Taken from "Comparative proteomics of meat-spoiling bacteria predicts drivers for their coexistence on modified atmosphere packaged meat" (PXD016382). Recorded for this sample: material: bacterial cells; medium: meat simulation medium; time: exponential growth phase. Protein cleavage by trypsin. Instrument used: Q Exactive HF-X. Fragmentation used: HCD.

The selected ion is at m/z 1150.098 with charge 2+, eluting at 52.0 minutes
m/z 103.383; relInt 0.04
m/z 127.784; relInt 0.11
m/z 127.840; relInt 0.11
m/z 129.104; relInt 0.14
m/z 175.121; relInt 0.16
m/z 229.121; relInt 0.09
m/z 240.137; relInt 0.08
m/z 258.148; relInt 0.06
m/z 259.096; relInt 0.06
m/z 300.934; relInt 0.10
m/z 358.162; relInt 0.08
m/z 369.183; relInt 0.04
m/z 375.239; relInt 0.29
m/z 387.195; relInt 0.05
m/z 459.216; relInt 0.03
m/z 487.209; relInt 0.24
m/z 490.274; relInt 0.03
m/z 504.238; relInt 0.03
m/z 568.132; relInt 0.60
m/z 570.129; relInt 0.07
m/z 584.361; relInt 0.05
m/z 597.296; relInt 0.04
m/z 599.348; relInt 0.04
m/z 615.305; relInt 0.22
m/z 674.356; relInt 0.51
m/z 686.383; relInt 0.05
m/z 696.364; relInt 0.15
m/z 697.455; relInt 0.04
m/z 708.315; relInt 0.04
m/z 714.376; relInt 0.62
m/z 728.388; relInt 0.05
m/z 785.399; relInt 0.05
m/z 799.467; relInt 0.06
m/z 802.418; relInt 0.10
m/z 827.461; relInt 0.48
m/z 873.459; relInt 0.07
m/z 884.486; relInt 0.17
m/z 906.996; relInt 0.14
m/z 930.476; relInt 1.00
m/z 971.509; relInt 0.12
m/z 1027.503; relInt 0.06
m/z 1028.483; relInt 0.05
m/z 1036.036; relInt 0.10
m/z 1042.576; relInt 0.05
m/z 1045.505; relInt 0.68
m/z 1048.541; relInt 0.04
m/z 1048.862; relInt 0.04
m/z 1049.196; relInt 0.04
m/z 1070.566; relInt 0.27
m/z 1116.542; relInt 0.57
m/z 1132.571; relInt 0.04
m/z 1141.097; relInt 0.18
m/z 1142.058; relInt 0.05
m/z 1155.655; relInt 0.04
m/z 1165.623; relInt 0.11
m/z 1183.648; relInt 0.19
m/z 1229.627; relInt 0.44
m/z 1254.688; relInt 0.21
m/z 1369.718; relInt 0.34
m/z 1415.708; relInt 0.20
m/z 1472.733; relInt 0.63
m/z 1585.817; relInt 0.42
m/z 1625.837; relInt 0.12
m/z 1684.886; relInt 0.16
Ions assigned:
175.121  y1
375.239  y3
674.356  y6
802.418  y7
873.459  y8
930.476  y9
1045.505  y10
1116.542  y11
1229.627  y12
1415.708  y13
1472.733  y14
1585.817  y15
1684.886  y16
906.996  y17++
971.509  y18++
1036.036  y19++
229.121  b2
358.162  b3
487.209  b4
615.305  b5
714.376  b6
827.461  b7
884.486  b8
1070.566  b9
1183.648  b10
1254.688  b11
1369.718  b12
1625.837  b15
1027.503  y10-H2O
1028.483  y10-NH3
597.296  b5-H2O
696.364  b6-H2O
459.216  a4
686.383  a6
799.467  a7
1042.576  a9
1155.655  a10
1141.097  parent-H2O++
240.137  int EK-H2O
258.148  int EK
259.096  int EE
369.183  int EEK-H2O
387.195  int EEK
Top candidate: VEEEKVLGWLAN(+0.98)GAQPSDTVR
Match confidence: near certain, 99%
PTMs: deamidation on N12 | Formula: C100H159N27O35 | Matched intensity: 84% | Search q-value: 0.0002 | Source protein: Small ribosomal subunit protein bS16 (rpsP, A0AAW9K9C2) | Species: Carnobacterium maltaromaticum